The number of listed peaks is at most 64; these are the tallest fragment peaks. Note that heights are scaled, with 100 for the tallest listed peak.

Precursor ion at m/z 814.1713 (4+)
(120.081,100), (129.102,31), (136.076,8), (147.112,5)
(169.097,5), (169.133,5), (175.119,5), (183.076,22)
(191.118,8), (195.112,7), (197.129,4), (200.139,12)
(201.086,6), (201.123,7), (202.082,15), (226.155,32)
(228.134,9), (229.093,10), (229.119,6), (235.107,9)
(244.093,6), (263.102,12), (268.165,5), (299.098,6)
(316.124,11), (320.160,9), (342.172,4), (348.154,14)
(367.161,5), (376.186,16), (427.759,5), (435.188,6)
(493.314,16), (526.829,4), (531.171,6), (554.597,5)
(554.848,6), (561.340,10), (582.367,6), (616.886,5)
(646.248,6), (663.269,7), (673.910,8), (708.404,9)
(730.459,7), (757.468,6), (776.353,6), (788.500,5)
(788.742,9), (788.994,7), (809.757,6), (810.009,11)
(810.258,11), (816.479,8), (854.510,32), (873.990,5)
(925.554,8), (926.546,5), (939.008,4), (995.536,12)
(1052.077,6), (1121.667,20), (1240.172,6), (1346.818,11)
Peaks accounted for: 147.112 = y1 +K; 757.468 = y6; 854.510 = y7 +P; 427.759 = y7++; 925.554 = y8 +A; 1121.667 = y10 +PV; 561.340 = y10++; 1346.818 = y12 +PK; 673.910 = y12++; 730.459 = y13++ +I; 816.479 = y15++ +GD; 873.990 = y16++ +D; 995.536 = y18++ +NE; 1052.077 = y19++ +L; 201.086 = b2 +(+42.01)-SA; 348.154 = b3 +F; 435.188 = b4 +S; 663.269 = b6 +NN; 776.353 = b7 +I; 129.102 = y1-H2O; 183.076 = b2-H2O; 646.248 = b6-NH3; 320.160 = a3; 169.097 = AP internal; 169.133 = PV-CO internal; 195.112 = PP internal; 197.129 = PV internal; 200.139 = NI-CO internal; 201.123 = DL-CO internal; 202.082 = SN internal; 226.155 = PK internal; 228.134 = NI internal; 229.093 = NN internal; 229.119 = DL internal; 235.107 = FS internal; 244.093 = NE internal; 263.102 = FD internal; 268.165 = PVA internal; 316.124 = SNN internal; 376.186 = IFD internal; 493.314 = PKPVA internal; 708.404 = PPKEQK internal; 120.081 = imm F
Candidate peptides:
  (+42.01)-SAFSNNIFDLLNEDGDIPKPVAPPKEQKK, 0.99
Calculated monoisotopic mass: 3252.6667 Da
Explained intensity: 81%
Backbone bonds with an ion: 16 of 28
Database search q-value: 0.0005

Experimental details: Cleavage enzyme: trypsin. The instrument in this experiment was Q Exactive; ions were fragmented by HCD.